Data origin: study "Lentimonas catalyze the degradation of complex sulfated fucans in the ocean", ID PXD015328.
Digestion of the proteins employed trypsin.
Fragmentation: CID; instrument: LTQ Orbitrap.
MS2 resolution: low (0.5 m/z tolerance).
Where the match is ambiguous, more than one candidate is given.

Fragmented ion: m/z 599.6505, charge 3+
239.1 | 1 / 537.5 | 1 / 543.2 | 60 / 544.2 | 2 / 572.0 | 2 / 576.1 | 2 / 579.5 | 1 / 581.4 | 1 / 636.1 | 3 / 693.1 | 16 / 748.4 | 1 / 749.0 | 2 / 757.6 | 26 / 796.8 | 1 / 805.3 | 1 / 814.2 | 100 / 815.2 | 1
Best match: AVLENQEADAEALKAPK (0.90)
Precursor mass error: -1.1 ppm
Explained intensity: 94%
Bonds covered: 5 of 16
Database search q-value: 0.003
Matched peaks: 814.2 = y15²⁺; 543.2 = y15³⁺; 757.6 = y14²⁺; 693.1 = y13²⁺; 636.1 = y12²⁺; 572.0 = y11²⁺